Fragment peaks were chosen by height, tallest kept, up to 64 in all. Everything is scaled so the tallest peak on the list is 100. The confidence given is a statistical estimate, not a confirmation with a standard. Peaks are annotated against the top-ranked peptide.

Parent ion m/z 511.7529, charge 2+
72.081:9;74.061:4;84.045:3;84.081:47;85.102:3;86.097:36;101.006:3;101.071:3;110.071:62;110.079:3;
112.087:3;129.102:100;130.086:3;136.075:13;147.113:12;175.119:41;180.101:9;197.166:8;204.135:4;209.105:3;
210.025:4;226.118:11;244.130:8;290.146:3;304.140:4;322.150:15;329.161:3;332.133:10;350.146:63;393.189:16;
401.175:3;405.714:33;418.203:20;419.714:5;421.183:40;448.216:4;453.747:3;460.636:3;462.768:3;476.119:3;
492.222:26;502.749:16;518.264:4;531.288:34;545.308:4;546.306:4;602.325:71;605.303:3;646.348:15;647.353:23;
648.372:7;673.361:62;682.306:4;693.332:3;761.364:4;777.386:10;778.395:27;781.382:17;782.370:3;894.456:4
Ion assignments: 74.061 imm. T | 84.045 a1 | 86.097 imm. L/I | 101.071 imm. Q | 110.071 imm. H | 112.087 imm. R-NH3 | 175.119 y1 | 209.105 internal-HA | 290.146 y2 | 322.150 a3 | 332.133 b3-H2O | 350.146 b3 | 393.189 a4 | 401.175 y3-NH3 | 405.714 y7²⁺ | 418.203 y3 | 421.183 b4 | 492.222 b5 | 502.749 precursor-H2O²⁺ | 531.288 y4 | 602.325 y5 | 605.303 b6 | 673.361 y6
Putative peptide: (-17.03)-QTHAAIQDR, 99%
Molecular formula: C42H67N15O15; Precursor error: -2.8 ppm; From protein: E3 UFM1-protein ligase 1 homolog (Ufl1, Q9VI55); Order not fixed by the main ion series: Q1-T2

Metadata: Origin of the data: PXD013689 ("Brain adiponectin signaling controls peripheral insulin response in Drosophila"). Taxonomy: Drosophila melanogaster. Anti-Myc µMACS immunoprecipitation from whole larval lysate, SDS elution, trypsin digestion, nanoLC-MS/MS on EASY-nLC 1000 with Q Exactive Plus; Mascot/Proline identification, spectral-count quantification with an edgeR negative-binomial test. Sample conditions: material: whole larvae lysate; extract: anti-Myc immunoprecipitation. Peptides were produced with trypsin as the protease.